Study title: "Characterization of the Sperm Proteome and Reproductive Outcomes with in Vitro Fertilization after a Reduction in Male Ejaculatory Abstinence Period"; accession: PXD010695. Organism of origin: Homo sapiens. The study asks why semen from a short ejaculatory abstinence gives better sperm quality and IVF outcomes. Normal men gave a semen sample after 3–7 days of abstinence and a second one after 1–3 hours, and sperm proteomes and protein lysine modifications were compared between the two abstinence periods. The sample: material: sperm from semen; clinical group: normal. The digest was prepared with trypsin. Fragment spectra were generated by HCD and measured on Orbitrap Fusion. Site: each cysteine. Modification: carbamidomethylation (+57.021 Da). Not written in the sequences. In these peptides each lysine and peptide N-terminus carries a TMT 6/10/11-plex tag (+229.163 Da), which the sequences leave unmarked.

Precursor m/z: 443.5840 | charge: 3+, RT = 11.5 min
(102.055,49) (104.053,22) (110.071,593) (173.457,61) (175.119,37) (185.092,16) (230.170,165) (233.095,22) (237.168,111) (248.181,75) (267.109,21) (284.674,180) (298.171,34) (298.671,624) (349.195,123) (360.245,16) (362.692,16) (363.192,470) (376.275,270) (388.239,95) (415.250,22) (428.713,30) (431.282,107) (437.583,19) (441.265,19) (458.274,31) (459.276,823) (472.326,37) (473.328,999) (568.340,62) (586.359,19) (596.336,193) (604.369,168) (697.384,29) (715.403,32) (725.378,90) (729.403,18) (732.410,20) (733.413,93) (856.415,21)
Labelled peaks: 376.275 -> y1+ +K, 473.328 -> y2+ +P, 237.168 -> y2++, 604.369 -> y3+ +M, 733.413 -> y4+ +E, 388.239 -> b2+ +GT, 459.276 -> b3+ +A, 596.336 -> b4+ +H, 298.671 -> b4++, 725.378 -> b5+ +E, 363.192 -> b5++, 856.415 -> b6+ +M, 428.713 -> b6++, 586.359 -> y3-H2O+, 715.403 -> y4-H2O+, 441.265 -> b3-H2O+, 360.245 -> a2+, 431.282 -> a3+, 568.340 -> a4+, 697.384 -> a5+, 437.583 -> precursor-H2O+++, 267.109 -> int(HE), 102.055 -> immonium E, 104.053 -> immonium M, 110.071 -> immonium H, 230.170 -> intact tag
Possible sequences: {"GTAHEMPK": "99%"}
PTMs: only the fixed ones; Calculated mass: 1327.7324 Da; Precursor error: -1.7 ppm; Share of listed intensity explained: 88%; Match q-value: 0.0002; Species: Homo sapiens; Neutral mass: 1327.730 Da